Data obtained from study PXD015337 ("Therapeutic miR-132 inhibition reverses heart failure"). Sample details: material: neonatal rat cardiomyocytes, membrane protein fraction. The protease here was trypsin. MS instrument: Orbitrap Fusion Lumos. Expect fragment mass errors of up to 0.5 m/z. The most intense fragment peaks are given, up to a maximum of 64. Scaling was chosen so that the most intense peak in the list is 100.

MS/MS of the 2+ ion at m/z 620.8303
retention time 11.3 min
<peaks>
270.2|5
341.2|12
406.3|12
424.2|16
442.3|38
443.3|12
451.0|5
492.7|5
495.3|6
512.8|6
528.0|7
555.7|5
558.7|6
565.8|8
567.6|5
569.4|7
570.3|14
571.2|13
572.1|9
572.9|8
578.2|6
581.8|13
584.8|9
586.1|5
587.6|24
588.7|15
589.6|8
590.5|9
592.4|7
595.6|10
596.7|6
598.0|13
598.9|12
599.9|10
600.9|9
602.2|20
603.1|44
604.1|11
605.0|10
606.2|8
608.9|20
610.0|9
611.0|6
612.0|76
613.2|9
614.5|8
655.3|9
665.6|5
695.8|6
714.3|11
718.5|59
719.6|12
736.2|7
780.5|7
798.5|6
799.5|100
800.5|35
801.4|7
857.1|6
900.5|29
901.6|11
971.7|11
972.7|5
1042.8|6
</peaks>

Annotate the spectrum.
443.3 y4, 799.5 y8, 900.5 y9, 451.0 y9²⁺, 971.7 y10, 1042.8 y11, 570.3 y12²⁺, 270.2 b3, 341.2 b4, 442.3 b5, 798.5 b9, 424.2 b5-H2O, 592.4 b7-H2O, 780.5 b9-H2O, 612.0 precursor-H2O²⁺, 800.5 y8 isotope, 901.6 y9 isotope, 972.7 y10 isotope

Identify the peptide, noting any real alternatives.
TPAATPASTPAQK
Conf.: secure